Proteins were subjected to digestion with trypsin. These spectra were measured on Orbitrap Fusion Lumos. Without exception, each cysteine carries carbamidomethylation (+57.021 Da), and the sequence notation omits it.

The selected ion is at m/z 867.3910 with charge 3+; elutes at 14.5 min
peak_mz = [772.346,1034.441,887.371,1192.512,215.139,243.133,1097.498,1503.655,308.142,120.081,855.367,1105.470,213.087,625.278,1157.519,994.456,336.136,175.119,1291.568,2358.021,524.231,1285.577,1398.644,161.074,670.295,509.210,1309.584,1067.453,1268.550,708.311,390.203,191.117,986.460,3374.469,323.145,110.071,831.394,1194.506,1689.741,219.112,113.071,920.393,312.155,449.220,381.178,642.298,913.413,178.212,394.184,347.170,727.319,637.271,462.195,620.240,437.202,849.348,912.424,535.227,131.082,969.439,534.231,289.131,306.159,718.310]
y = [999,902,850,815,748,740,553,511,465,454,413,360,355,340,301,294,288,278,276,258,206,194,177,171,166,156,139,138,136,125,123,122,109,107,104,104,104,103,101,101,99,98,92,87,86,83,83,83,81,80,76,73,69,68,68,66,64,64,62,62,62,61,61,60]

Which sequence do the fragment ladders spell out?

With a charge of 3+, the precursor at m/z 867.3910 amounts to 2599.151 Da as a neutral molecule.

y series read C-terminus first; origin at water plus a proton (19.018):
y1 175.119: +156.101 = R
y2 306.159: +131.040 = M
y3 437.202: +131.043 = M
y4 524.231: +87.029 = S
y5 625.278: +101.047 = T
y6 772.346: +147.068 = F
y7 887.371: +115.025 = D
y8 1034.441: +147.070 = F
y9 1105.470: +71.029 = A
y10 1192.512: +87.042 = S
y11 1291.568: +99.056 = V
y13 1503.655: +212.087 = a gap that may be D + P (this step gives no order)
y? 2358.021: +854.366 = a gap that this step does not resolve
Gap from the last y ion to MH+: 242.14 = a gap that may be E + L/I, or K + N (this step gives no order)

With a proton (1.007) as the starting point, the b ladder from the N-terminus reads:
b2 243.133: +242.126 = a gap that may be E + L/I, or K + N (this step gives no order)
b3 390.203: +147.070 = F
b? 912.424: +522.221 = a gap that this step does not resolve
b? 969.439: +57.015 = G
b? 1097.498: +128.059 = Q
b? 1309.584: +212.086 = a gap that may be D + P (this step gives no order)

These singly charged ions give only part of the sequence: [gap 242.126]F[gap 522.221]GQ[gap 212.086]VSAFDFTSMMR.

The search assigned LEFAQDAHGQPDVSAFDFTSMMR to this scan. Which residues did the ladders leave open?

Gap 242.126 -> LE (242.127)
Gap 522.221 -> AQDAH (522.219)
Gap 212.086 -> PD (212.080)
Whole peptide: calculated 2599.147 Da, measured 2599.151.

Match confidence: 99%
Annotated peaks:
  110.071 immonium H
  120.081 immonium F
  175.119 y1
  191.117 int(FA-CO)
  213.087 int(PD)
  215.139 a2
  219.112 int(FA)
  243.133 b2
  289.131 y2-NH3
  306.159 y2
  312.155 int(PDV)
  323.145 int(HGQ)
  347.170 int(FAQ)
  390.203 b3
  394.184 int(AHGQ)
  437.202 y3
  462.195 int(FAQD)
  509.210 y8-NH3^2+
  524.231 y4
  625.278 y5
  772.346 y6
  887.371 y7
  912.424 b8
  969.439 b9
  1034.441 y8
  1097.498 b10
  1105.470 y9
  1192.512 y10
  1291.568 y11
  1309.584 b12
  1503.655 y13
  2358.021 y21